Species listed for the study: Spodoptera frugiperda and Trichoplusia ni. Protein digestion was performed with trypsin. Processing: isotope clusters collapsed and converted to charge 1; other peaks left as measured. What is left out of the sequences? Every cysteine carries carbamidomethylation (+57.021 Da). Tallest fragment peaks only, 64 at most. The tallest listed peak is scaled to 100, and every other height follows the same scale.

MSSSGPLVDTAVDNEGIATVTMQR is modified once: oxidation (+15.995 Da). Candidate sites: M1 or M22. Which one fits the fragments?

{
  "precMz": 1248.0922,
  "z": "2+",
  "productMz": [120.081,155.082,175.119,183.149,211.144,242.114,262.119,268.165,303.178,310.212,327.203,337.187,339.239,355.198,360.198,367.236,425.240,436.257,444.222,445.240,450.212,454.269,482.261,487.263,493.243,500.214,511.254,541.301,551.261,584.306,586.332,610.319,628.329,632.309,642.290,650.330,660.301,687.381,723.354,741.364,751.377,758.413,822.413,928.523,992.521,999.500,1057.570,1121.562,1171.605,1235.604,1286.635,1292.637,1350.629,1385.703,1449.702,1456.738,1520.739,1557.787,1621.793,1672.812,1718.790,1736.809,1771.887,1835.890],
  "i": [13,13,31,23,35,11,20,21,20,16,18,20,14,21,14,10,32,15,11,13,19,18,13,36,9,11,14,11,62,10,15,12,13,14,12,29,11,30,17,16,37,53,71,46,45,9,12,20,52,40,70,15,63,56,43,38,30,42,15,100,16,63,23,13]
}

The peptide is MSSSGPLVDTAVDNEGIATVTM[+15.9949]QR; the site is M22. The observation of y(7) at 822.413, y(12) at 1350.629 and y(16) at 1736.809 is consistent with M22 and inconsistent with M1.

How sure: 0.99
Peak assignments:
| m/z | ion |
|---|---|
| 175.12 | y(1) |
| 303.18 | y(2) |
| 450.21 | y(3) |
| 551.26 | y(4) |
| 650.33 | y(5) |
| 751.38 | y(6) |
| 822.41 | y(7) |
| 992.52 | y(9) |
| 1121.56 | y(10) |
| 1235.60 | y(11) |
| 1350.63 | y(12) |
| 1449.70 | y(13) |
| 1520.74 | y(14) |
| 1621.79 | y(15) |
| 1736.81 | y(16) |
| 1835.89 | y(17) |
| 660.30 | b(7) |
| 487.26 | y(4)-CH4SO |
| 586.33 | y(5)-CH4SO |
| 687.38 | y(6)-CH4SO |
| 758.41 | y(7)-CH4SO |
| 928.52 | y(9)-CH4SO |
| 1057.57 | y(10)-CH4SO |
| 1171.61 | y(11)-CH4SO |
| 1286.64 | y(12)-CH4SO |
| 1385.70 | y(13)-CH4SO |
| 1456.74 | y(14)-CH4SO |
| 1557.79 | y(15)-CH4SO |
| 1672.81 | y(16)-CH4SO |
| 1718.79 | y(16)-H2O |
| 1771.89 | y(17)-CH4SO |
| 642.29 | b(7)-H2O |
| 741.36 | b(8)-H2O |
| 632.31 | a(7) |
| 242.11 | SGP internal |
| 268.17 | GPL internal |
| 310.21 | PLV internal |
| 355.20 | SGPL internal |
| 367.24 | GPLV internal |
| 425.24 | PLVD internal |